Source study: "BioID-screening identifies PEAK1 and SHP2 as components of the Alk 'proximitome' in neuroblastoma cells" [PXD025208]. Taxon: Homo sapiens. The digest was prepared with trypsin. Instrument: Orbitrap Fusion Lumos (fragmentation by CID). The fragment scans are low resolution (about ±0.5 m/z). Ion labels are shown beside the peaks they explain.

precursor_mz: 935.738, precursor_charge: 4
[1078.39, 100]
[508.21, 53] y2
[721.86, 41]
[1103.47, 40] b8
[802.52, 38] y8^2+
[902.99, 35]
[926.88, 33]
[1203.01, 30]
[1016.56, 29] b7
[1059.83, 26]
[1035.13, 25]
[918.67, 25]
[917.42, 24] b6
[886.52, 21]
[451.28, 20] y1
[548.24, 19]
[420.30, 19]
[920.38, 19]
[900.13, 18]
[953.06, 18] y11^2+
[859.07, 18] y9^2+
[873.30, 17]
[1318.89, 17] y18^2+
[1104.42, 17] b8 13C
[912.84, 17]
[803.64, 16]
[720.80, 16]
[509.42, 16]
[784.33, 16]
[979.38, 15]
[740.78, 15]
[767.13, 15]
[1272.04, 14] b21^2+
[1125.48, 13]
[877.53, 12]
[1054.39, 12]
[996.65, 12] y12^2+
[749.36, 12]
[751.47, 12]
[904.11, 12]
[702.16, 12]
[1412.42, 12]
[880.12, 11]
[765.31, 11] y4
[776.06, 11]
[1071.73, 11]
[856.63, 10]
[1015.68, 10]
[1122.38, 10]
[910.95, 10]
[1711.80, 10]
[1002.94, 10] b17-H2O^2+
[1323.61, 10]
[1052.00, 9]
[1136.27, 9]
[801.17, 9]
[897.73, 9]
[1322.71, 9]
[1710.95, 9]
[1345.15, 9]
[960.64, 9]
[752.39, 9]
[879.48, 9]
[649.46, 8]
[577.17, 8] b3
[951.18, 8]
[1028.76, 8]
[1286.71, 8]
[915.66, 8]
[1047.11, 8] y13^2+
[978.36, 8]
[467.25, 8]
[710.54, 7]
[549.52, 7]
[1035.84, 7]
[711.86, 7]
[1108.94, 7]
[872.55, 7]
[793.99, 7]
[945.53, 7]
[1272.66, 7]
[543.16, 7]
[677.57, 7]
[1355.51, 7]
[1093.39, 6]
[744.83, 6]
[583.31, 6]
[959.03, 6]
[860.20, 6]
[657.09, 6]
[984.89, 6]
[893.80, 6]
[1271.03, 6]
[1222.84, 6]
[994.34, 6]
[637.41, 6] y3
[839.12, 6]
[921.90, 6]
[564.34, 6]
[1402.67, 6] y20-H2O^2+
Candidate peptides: {"[+304.2071]-QGSPDQVSPVSEMTSTSLYQDK[+304.2071]QEGK[+304.2071] picked at isotope +1": "fairly confident, 90%"}
Chemical formula: C141[13C]21H263N35[15N]6O56S
Calculated mass: 3737.9240 Da
Intensity explained: 25%
Taxon: Homo sapiens